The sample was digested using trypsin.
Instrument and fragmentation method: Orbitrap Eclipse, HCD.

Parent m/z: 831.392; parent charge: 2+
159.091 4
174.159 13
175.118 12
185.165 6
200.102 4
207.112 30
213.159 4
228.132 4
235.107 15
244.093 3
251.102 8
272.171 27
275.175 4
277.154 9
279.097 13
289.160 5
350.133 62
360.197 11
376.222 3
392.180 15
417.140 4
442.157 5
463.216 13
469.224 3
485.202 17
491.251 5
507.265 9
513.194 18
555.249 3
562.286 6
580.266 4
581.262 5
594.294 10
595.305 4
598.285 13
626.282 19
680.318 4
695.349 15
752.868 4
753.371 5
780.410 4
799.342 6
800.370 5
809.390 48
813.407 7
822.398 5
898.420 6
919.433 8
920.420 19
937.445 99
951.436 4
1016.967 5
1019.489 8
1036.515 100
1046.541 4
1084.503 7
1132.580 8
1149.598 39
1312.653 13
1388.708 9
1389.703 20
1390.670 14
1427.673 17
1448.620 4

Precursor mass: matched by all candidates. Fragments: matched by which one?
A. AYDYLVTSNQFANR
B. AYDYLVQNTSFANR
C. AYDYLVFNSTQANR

Best fit: B
Ion types: b and y; matched: 14 for A, 17 for B and 13 for C.

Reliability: 0.90
Annotated peaks: [(175.118, "y1"), (185.165, "LV-CO internal"), (207.112, "a2"), (213.159, "LV internal"), (228.132, "VQ internal"), (235.107, "b2"), (251.102, "YD-CO internal"), (277.154, "YL internal"), (279.097, "YD internal"), (289.160, "y2"), (350.133, "b3"), (360.197, "y3"), (376.222, "YLV internal"), (392.180, "DYL internal"), (442.157, "YDY internal"), (469.224, "y8++"), (485.202, "a4"), (491.251, "DYLV internal"), (507.265, "y4"), (513.194, "b4"), (594.294, "y5"), (598.285, "a5"), (626.282, "b5"), (695.349, "y6"), (809.390, "y7"), (822.398, "precursor-H2O++"), (919.433, "y8-H2O"), (920.420, "y8-NH3"), (937.445, "y8"), (1019.489, "y9-NH3"), (1036.515, "y9"), (1132.580, "y10-NH3"), (1149.598, "y10"), (1312.653, "y11"), (1427.673, "y12")]